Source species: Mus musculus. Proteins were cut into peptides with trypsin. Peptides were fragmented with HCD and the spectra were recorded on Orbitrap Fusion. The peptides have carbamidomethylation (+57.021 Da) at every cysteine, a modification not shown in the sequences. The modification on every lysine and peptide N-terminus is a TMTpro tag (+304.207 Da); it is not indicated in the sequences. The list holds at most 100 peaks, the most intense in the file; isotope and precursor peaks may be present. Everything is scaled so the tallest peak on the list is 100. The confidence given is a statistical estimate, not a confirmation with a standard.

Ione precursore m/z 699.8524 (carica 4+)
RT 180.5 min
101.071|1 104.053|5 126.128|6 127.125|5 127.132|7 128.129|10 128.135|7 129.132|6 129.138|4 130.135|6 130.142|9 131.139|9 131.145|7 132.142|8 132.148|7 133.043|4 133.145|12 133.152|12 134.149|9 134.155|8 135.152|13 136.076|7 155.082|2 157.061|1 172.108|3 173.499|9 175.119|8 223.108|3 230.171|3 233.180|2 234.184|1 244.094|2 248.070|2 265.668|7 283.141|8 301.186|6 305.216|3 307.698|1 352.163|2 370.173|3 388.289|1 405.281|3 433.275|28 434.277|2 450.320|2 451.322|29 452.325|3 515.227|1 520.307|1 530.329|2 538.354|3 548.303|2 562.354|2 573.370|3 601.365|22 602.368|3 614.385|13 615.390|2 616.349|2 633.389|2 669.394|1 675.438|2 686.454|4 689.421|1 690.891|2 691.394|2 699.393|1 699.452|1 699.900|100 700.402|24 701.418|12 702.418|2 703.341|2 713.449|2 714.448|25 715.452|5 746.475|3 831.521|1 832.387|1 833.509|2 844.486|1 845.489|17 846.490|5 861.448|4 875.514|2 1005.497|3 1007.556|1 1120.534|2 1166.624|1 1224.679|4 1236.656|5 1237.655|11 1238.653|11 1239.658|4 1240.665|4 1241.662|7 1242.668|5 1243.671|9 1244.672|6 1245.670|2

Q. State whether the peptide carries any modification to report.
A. No, none.

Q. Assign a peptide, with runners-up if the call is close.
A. QPAIMPGQSYGLEDGSCSYK, probability 99%

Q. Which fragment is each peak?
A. {"451.322": "y1", "614.385": "y2", "307.698": "y2^2", "861.448": "y4", "1005.497": "y6", "1120.534": "y7", "433.275": "b1", "530.329": "b2", "601.365": "b3", "714.448": "b4", "845.489": "b5", "405.281": "a1", "573.370": "a3", "686.454": "a4", "155.082": "int PG", "248.070": "int SC", "283.141": "int PGQ", "370.173": "int PGQS", "101.071": "imm Q", "104.053": "imm M", "133.043": "imm C(cam)", "136.076": "imm Y", "305.216": "tag ion", "126.128": "tag reporter", "127.125": "tag reporter", "127.132": "tag reporter", "128.129": "tag reporter", "128.135": "tag reporter", "129.132": "tag reporter", "129.138": "tag reporter", "130.135": "tag reporter", "130.142": "tag reporter", "131.139": "tag reporter", "131.145": "tag reporter", "132.142": "tag reporter", "132.148": "tag reporter", "133.145": "tag reporter", "133.152": "tag reporter", "134.149": "tag reporter", "134.155": "tag reporter", "135.152": "tag reporter", "434.277": "b1 M+1", "452.325": "y1 M+1", "602.368": "b3 M+1", "615.390": "y2 M+1", "715.452": "b4 M+1", "846.490": "b5 M+1"}
Probable co-eluting peptide: SQLLSYIDR, 2+, precursor 699.90. Ions: y1 175.119, b2 520.307, b3 633.389, b4 746.475, b5 833.509, y8 1007.556, b8 1224.679